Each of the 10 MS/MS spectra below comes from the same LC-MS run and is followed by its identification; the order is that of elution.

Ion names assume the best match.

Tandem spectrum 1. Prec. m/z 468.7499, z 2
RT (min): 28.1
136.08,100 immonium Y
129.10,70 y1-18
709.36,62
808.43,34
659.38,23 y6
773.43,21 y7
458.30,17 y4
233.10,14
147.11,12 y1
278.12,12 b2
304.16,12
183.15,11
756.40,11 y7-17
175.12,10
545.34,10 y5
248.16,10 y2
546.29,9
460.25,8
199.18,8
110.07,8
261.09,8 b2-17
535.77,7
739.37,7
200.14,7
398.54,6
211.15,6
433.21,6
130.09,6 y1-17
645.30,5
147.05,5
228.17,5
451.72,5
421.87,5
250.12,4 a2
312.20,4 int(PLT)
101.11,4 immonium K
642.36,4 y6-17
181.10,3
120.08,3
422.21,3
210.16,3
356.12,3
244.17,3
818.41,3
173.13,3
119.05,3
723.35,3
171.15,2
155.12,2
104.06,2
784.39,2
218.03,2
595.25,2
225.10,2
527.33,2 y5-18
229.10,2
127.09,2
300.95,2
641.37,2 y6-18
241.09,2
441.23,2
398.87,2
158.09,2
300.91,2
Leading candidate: YNNSPLTK (99%)
Modifications: none
Theoretical neutral mass: 935.4712 Da
Backbone bonds with an ion: 6 of 7
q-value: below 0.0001
Order not fixed by the main ion series: P5-L6

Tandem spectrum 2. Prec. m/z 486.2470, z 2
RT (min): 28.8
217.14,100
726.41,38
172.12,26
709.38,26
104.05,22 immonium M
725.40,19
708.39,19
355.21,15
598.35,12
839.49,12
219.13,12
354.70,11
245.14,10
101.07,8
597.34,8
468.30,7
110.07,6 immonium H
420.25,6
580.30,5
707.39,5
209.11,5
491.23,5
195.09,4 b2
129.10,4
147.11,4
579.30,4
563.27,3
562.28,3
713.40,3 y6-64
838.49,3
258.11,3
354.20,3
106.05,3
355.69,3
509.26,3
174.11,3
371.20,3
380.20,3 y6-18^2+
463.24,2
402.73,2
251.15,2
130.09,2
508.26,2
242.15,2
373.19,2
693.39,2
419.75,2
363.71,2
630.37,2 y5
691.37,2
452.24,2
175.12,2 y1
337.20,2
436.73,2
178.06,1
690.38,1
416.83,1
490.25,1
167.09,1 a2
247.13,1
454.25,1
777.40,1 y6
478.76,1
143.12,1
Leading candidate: GHM(ox)DLLNR (90%)
Modifications: oxidation on M3
Theoretical neutral mass: 970.4654 Da
Backbone bonds with an ion: 3 of 7
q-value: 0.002
Order not fixed by the main ion series: G1-H2, D4-N7

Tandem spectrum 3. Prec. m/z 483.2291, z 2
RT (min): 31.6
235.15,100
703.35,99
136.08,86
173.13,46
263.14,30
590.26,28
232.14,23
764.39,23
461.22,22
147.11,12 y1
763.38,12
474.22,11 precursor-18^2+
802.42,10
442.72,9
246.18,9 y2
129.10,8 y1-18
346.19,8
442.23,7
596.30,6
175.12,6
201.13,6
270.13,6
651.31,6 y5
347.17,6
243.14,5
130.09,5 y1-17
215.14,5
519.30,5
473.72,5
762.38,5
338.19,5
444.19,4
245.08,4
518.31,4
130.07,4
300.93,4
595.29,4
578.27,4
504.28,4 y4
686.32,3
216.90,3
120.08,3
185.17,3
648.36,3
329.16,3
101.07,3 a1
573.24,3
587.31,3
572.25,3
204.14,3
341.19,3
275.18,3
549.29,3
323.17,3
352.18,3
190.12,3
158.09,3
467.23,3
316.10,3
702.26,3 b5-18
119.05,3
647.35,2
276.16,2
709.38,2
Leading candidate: QWM(ox)EEVK (90%)
Modifications: oxidation on M3
Theoretical neutral mass: 964.4324 Da
Backbone bonds with an ion: 4 of 6
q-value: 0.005
Order not fixed by the main ion series: Q1-W2

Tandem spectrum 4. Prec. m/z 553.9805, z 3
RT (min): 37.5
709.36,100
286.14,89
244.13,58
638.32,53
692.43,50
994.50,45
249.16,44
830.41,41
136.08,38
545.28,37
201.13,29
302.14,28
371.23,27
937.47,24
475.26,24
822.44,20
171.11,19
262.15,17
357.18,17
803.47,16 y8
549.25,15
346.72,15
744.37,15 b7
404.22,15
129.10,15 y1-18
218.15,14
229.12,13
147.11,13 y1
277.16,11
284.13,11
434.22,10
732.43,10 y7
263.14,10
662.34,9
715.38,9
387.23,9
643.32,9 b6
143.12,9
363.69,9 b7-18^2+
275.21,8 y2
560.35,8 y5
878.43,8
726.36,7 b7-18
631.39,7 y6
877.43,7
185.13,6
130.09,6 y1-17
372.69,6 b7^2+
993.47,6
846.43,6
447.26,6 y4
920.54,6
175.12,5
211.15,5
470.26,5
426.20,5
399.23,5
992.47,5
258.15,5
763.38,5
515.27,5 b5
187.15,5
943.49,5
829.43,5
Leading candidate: TRADAQTLATALGDKK (90%)
Modifications: none
Theoretical neutral mass: 1658.8951 Da
Backbone bonds with an ion: 10 of 15
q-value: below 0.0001
Order not fixed by the main ion series: T1-A5, G13-D14
Likely co-fragmented peptide: LGDIAYAGEAK (2+), giving 171.11 -> b2, 218.15 -> y2, 286.14 -> b3, 404.22 -> y4, 470.26 -> b5, 475.26 -> y5, 638.32 -> y6, 709.36 -> y7, 822.44 -> y8, 937.47 -> y9, 994.50 -> y10

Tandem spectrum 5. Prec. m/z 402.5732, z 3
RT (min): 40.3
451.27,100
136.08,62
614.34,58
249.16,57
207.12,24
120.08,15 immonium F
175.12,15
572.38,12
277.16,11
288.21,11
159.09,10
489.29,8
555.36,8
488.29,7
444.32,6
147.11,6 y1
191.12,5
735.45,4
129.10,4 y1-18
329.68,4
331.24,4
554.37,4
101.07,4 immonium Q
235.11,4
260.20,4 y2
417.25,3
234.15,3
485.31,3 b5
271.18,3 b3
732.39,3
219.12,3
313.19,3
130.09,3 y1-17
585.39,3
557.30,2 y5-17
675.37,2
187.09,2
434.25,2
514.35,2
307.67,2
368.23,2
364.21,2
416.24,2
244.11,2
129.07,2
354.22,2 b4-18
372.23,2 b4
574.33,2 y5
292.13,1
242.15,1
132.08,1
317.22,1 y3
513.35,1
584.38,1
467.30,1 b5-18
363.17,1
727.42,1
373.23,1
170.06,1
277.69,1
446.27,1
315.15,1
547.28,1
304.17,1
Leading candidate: KAATLFQEGLK (90%)
Modifications: none
Theoretical neutral mass: 1204.6816 Da
Backbone bonds with an ion: 7 of 10
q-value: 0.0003
Order not fixed by the main ion series: K1-A3, Q7-E8

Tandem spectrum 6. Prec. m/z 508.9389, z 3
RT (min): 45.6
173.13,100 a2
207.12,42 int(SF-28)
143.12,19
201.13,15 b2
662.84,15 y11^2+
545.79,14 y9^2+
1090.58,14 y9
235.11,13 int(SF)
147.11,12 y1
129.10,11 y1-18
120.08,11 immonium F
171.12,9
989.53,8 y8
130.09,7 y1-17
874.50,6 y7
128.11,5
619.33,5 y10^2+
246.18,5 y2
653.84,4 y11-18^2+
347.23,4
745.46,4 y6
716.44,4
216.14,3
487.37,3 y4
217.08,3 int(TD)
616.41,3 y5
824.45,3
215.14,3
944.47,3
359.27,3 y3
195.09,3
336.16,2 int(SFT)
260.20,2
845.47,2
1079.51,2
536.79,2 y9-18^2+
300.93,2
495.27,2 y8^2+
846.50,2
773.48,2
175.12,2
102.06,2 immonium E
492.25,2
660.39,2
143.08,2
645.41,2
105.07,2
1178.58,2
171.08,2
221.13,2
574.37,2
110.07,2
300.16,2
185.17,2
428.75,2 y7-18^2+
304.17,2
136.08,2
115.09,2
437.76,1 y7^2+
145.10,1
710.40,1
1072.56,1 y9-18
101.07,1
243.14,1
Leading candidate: SISFTDEEEKLVK (99%)
Modifications: none
Theoretical neutral mass: 1523.7719 Da
Backbone bonds with an ion: 11 of 12
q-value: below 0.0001
Order not fixed by the main ion series: S1-I2

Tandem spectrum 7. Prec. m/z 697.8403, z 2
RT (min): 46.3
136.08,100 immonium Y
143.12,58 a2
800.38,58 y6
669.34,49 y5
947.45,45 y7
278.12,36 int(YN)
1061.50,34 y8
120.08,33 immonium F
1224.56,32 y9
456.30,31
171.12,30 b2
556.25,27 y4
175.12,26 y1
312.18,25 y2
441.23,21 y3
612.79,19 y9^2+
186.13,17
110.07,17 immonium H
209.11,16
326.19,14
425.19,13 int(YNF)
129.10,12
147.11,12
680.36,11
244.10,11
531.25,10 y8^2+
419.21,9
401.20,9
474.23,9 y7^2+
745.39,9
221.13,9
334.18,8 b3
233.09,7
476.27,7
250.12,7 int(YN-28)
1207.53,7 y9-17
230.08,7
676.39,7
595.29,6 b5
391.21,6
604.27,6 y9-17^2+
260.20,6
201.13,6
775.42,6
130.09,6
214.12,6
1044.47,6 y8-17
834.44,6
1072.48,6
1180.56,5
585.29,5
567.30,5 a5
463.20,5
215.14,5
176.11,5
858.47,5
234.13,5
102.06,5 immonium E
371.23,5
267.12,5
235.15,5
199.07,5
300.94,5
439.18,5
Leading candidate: AVYNFMLDEHR (99%)
Modifications: none
Theoretical neutral mass: 1393.6449 Da
Backbone bonds with an ion: 9 of 10
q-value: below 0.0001
Order not fixed by the main ion series: A1-V2

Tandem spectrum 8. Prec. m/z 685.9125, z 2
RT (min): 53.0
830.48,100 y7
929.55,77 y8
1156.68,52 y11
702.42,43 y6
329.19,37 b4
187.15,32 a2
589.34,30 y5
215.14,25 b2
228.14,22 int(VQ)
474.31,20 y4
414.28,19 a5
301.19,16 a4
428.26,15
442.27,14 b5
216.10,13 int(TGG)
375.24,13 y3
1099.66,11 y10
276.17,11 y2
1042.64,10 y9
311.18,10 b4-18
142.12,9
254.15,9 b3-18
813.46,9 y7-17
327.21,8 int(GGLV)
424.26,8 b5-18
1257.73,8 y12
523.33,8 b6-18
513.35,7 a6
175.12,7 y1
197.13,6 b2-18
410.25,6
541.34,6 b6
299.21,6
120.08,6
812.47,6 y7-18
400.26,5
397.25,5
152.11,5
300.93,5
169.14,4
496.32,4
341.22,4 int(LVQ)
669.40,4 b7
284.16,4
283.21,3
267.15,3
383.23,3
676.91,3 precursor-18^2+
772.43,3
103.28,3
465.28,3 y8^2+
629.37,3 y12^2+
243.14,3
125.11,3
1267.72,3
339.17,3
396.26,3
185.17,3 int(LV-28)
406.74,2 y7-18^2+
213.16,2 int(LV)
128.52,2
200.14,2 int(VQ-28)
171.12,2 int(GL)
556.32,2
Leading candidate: LTGGLVQLDVVTR (99%)
Modifications: none
Theoretical neutral mass: 1369.7929 Da
Backbone bonds with an ion: 12 of 12
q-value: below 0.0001
Order not fixed by the main ion series: none

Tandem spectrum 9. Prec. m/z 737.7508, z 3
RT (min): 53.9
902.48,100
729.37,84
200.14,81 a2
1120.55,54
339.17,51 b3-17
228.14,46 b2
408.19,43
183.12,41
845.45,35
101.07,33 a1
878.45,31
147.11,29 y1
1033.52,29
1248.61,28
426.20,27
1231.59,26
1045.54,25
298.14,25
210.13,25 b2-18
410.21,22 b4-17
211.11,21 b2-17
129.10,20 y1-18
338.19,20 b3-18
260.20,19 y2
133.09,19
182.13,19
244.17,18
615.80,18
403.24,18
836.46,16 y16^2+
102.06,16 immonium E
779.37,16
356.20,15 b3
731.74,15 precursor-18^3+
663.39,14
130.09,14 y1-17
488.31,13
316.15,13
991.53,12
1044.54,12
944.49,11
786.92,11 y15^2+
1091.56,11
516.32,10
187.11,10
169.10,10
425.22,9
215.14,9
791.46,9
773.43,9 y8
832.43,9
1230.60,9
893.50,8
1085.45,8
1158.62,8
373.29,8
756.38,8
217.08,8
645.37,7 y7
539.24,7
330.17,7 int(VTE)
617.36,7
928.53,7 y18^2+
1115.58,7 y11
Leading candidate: QVQAIVTEVKDQVQAAGGEIK (90%)
Modifications: none
Theoretical neutral mass: 2210.1907 Da
Backbone bonds with an ion: 9 of 20
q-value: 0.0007
Order not fixed by the main ion series: Q1-V2, A4-I5, T7-K10, D11-V13, A15-E19
Likely co-fragmented peptide: LGEHNIDVLEGNEQFINAAK (3+), giving 403.24 -> y4, 516.32 -> y5, 663.39 -> y6, 779.37 -> b7, 791.46 -> y7, 878.45 -> b8, 991.53 -> b9, 1091.56 -> y10

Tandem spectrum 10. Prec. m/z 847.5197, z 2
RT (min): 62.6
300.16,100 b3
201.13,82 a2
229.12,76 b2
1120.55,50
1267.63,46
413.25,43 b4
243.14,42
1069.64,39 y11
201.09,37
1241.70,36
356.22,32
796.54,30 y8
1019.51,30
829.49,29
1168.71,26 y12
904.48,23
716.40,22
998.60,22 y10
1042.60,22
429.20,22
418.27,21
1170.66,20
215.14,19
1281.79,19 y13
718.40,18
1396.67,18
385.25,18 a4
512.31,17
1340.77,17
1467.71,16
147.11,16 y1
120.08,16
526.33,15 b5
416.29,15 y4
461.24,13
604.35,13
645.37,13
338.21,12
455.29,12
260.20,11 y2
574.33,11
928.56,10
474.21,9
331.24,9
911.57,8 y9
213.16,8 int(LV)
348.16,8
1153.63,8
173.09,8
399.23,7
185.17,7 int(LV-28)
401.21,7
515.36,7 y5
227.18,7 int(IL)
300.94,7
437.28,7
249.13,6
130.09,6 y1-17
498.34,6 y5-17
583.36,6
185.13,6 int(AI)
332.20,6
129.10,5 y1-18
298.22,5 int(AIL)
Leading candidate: IDAILVASDPLAVGVLK (99%)
Modifications: none
Theoretical neutral mass: 1693.0026 Da
Backbone bonds with an ion: 12 of 16
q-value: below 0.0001
Order not fixed by the main ion series: I1-D2, P10-A12, G14-V15
Likely co-fragmented peptide: DIAEFTDWNWSALK (2+), giving 331.24 -> y3, 418.27 -> y4, 429.20 -> b4, 604.35 -> y5, 718.40 -> y6, 904.48 -> y7, 1019.51 -> y8, 1120.55 -> y9, 1267.63 -> y10, 1396.67 -> y11, 1467.71 -> y12

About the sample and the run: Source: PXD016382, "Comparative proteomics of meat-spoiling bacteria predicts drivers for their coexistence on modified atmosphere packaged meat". Sample details: material: bacterial cells; medium: meat simulation medium; time: exponential growth phase. Digestion enzyme: trypsin. Mass spectrometer: Q Exactive HF-X. Fragmentation method: HCD.